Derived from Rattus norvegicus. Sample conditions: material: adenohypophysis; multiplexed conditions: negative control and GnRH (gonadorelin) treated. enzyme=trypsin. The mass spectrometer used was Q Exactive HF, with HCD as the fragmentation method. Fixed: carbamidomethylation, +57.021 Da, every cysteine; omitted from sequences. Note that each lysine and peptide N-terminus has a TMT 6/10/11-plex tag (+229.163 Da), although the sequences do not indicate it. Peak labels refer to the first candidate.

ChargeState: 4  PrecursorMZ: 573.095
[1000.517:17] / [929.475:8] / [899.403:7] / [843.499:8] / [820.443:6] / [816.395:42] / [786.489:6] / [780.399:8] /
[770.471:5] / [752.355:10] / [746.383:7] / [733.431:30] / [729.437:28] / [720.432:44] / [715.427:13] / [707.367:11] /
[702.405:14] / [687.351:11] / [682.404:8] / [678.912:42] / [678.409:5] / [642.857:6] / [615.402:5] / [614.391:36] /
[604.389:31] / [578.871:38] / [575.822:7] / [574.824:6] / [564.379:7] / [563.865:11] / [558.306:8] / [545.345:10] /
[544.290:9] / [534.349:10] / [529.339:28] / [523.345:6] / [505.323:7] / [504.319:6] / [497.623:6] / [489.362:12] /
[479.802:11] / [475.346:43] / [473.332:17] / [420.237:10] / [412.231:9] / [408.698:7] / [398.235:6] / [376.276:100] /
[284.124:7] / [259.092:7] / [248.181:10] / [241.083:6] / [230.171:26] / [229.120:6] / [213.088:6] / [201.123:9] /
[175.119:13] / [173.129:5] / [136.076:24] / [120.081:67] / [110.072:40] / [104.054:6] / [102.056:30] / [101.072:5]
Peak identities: 376.276 [y1 +K], 475.346 [y2 +V], 604.389 [y3 +E], 733.431 [y4 +E], 479.802 [b4^2], 529.339 [b5^2 +V], 578.871 [b6^2 +V], 614.391 [b7^2 +A], 678.912 [b8^2 +E], 729.437 [b9^2 +T], 843.499 [b11^2 +VE], 715.427 [y4-H2O], 720.432 [b9-H2O^2], 173.129 [internal-TV-CO], 201.123 [internal-TV], 229.120 [internal-VE], 241.083 [internal-EE-H2O], 259.092 [internal-EE], 102.056 [immonium E], 230.171 [cleaved tag]
Candidate sequences:
- EKELVVAETVEEVK, 0.99
Mods: only the fixed ones
Theoretical neutral mass: 2288.3448 Da
Share of listed intensity explained: 51%
Backbone bonds with an ion: 10 of 13
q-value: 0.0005
Precursor neutral mass: 2288.351 Da